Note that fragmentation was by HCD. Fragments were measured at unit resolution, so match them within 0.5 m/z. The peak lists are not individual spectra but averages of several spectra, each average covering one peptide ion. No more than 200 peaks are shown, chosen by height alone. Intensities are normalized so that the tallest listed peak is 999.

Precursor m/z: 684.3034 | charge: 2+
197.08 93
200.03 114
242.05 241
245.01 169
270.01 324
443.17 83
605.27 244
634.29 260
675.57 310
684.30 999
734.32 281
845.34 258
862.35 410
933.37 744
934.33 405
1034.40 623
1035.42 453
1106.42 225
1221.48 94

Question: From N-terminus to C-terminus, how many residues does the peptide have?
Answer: Length: 12 residues.

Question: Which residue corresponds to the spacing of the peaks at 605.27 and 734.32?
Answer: Peak-to-peak difference 129.05; matches glutamate (E), residue mass 129.04.

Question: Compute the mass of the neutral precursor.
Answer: Taking the proton mass 1.00728 off the m/z and then multiplying by 2 gives 1366.592 Da.

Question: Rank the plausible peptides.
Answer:
* M[+15.9949]DATAQELSEEK | 99%

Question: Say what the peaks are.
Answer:
mz,ion
605.27,y5
734.32,y6
862.35,y7
933.37,y8
1034.40,y9
634.29,b6
1221.48,b11
845.34,y7-NH3
245.01,b2-H2O
675.57,precursor-H2O++
934.33,y8 M+1
1035.42,y9 M+1

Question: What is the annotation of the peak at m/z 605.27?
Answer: Identity of m/z 605.27: y5 - the last 5 residues (LSEEK), charge 1+.

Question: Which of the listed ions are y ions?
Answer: y5, y6, y7, y8 and y9.

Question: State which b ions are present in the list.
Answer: b6 and b11.